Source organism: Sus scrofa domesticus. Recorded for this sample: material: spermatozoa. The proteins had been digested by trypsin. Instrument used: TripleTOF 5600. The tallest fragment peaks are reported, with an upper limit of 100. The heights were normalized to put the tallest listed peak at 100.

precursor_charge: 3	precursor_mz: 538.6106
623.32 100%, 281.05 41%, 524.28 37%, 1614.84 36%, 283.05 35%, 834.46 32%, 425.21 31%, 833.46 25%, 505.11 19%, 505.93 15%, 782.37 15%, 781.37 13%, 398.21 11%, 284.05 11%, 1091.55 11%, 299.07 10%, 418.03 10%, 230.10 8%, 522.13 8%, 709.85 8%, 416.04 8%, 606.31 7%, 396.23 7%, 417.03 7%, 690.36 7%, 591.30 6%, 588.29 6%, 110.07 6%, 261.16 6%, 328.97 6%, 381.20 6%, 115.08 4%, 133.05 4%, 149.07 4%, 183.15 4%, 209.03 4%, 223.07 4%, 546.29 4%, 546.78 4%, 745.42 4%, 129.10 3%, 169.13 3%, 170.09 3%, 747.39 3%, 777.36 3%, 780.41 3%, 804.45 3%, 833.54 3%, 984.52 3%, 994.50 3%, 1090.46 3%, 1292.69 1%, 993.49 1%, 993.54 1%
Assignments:
imm(H)	110.07
y1-18	129.10
a2	169.13
y2	261.16
b5	396.23
y3	398.21
internal PAGAQ	425.21
b6	524.28
y5-17	606.31
y5	623.32
b8	781.37
y7	833.46
y8	993.49
ID: VPAGAQPC[+57.0215]PLPQHNK [99%]
Modifications: carbamidomethylation on C8; Monoisotopic mass: 1612.8144 Da; Mass error: -2.7 ppm; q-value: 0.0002; Neutral mass: 1612.810 Da; Stretches of unproven order: V1-A5, P9-L10, P11-Q12, N14-K15